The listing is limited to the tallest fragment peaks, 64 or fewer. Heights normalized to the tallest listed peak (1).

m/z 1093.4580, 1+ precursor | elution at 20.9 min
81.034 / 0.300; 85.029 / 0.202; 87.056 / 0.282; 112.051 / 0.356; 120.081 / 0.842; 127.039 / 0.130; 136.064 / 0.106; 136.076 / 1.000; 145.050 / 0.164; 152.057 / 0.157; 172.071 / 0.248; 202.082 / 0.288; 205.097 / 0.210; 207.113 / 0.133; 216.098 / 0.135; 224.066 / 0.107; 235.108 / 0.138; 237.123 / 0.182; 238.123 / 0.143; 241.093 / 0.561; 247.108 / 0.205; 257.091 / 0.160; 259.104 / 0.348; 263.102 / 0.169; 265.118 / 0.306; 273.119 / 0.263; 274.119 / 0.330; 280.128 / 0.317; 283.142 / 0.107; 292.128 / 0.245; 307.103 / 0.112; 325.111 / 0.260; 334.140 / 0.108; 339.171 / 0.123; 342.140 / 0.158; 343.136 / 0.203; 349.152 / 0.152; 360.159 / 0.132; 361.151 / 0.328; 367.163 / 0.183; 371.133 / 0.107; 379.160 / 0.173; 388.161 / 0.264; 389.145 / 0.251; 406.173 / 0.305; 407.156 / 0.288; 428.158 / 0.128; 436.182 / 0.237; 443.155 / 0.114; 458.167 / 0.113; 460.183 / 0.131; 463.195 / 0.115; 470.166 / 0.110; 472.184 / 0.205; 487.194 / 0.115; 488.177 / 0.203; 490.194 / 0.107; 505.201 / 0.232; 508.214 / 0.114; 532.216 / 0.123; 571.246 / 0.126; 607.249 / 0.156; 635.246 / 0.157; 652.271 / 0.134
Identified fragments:
y2 +NF: 280.128
y3 +S: 367.163
y5 +FG: 571.246
b2 +YT: 265.118
b3 +N: 379.160
b4 +G: 436.182
y3-H2O: 349.152
y4-H2O: 406.173
b5-H2O: 505.201
b6-H2O: 652.271
a2: 237.123
internal NGS-H2O: 241.093
internal NGS: 259.104
internal TNG: 273.119
internal GSF-H2O: 274.119
internal GSF: 292.128
Imm-N: 87.056
Imm-F: 120.081
Imm-Y: 136.076
Possible peptides:
  YTNGSFGSNF (prob. 99%)
PTMs: none
Formula: C49H64N12O17
Calculated monoisotopic mass: 1092.4512 Da
Bonds covered: 6 of 9
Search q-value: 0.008
Precursor neutral mass: 1092.451 Da

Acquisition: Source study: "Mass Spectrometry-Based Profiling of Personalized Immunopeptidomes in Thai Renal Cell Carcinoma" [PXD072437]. The sample analysed here came from Homo sapiens. Conditions of this sample: material: kidney tumour tissue; clinical group: renal cell carcinoma; extract: HLA class I immunopeptides (W6/32 immunoprecipitation); fraction: 2. Protease: none. Instrument | Q Exactive HF.